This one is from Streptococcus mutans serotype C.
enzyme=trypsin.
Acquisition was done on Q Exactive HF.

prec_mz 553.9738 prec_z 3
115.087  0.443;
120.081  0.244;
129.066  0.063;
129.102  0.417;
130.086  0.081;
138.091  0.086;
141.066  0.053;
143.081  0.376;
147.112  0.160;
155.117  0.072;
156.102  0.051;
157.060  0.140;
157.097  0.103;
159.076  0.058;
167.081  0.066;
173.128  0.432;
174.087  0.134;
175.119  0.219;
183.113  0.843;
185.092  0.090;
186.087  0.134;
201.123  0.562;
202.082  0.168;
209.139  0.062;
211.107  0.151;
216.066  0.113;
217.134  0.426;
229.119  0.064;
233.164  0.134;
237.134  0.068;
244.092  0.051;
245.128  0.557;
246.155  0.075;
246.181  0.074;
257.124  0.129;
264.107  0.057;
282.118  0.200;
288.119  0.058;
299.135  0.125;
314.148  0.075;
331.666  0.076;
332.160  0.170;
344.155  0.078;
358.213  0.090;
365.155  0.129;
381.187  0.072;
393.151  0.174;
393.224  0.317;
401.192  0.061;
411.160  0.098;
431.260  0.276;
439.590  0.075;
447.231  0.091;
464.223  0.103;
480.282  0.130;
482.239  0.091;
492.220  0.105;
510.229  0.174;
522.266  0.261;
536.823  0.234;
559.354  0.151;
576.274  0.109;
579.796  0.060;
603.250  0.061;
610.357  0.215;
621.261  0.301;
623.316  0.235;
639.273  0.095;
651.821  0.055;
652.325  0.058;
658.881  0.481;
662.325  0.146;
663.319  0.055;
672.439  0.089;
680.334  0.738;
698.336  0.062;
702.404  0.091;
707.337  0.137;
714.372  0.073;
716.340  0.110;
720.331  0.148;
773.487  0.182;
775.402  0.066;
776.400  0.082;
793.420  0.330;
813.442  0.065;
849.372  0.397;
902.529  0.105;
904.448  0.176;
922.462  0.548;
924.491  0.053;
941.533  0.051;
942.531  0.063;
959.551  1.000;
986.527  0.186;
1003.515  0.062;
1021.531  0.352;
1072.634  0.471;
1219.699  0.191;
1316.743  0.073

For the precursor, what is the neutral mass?
(m/z − 1.00728) × 3 = 1658.900 Da.

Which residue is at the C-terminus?
K (lysine).

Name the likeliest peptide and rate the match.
{"AANSPFIGETLKGQVK": "confident, 99%"}

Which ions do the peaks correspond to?
y1	147.11
y2	246.18
y4	431.26
y5	559.35
y6	672.44
y7	773.49
y8	902.53
y9	959.55
y9^2	480.28
y10	1072.63
y10^2	536.82
y11	1219.70
y11^2	610.36
y12	1316.74
y12^2	658.88
y13^2	702.40
b2	143.08
b3	257.12
b4	344.16
y1-H2O	129.10
y1-NH3	130.09
y9-H2O	941.53
y9-NH3	942.53
a2	115.09
internal GET	288.12
internal NSP	299.14
internal SPF-H2O	314.15
internal SPF	332.16
internal PFI	358.21
F immonium	120.08
Apparently also in the isolation window: EVEGSHVEIGTEFAR, 3+, precursor 553.94. Ions: y1 175.12, b2 229.12, y2 246.16, y3 393.22, y4 522.27, y5 623.32, b6 639.27, y6 680.33, y7 793.42, y8 922.46, y9 1021.53